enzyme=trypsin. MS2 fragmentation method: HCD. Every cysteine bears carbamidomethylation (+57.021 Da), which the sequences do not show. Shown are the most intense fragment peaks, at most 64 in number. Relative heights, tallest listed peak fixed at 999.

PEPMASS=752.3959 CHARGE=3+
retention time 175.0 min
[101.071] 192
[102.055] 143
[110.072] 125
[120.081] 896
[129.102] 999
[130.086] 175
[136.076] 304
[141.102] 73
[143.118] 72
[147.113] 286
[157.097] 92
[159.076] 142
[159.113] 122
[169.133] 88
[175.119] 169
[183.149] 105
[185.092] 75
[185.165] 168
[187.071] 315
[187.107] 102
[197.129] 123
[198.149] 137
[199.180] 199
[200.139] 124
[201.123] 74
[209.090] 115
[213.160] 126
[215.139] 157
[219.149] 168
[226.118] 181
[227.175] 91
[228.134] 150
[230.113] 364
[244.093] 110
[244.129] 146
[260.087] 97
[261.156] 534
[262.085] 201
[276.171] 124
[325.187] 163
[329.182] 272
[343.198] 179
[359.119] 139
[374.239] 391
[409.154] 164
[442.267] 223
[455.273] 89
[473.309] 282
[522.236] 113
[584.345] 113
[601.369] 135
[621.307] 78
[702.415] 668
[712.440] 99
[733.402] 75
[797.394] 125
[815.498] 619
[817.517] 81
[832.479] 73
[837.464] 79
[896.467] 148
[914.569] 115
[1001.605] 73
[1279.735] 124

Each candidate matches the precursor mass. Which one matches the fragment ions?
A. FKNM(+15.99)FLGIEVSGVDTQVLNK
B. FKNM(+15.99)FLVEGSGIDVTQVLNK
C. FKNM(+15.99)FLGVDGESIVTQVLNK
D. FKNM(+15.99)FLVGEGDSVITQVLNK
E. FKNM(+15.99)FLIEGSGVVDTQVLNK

D fits best. Matched b and y ions per candidate: 8 for A, 9 for B, 10 for C, 12 for D and 8 for E.

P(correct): 99%
What each peak is: immonium Q 101.071, immonium E 102.055, immonium F 120.081, y1-H2O 129.102, y1-NH3 130.086, y1 147.113, internal VG 157.097, internal GE-CO 159.076, internal SV-CO 159.113, internal LV-CO 185.165, internal GE 187.071, internal SV 187.107, internal IT-H2O 197.129, internal QV-CO 200.139, internal LV 213.160, internal IT 215.139, internal QV 228.134, internal TQ 230.113, internal GEG 244.093, y2-NH3 244.129, internal GDS 260.087, y2 261.156, internal NM(+15.99) 262.085, b2 276.171, internal TQV 329.182, y6-NH3^2+ 343.198, internal GEGD 359.119, y3 374.239, internal NM(+15.99)F 409.154, internal VITQ 442.267, y4 473.309, internal NM(+15.99)FL 522.236, y5-NH3 584.345, y5 601.369, y6 702.415, b6-CH4SO 733.402, b6 797.394, y7 815.498, b7 896.467, y8 914.569, y9 1001.605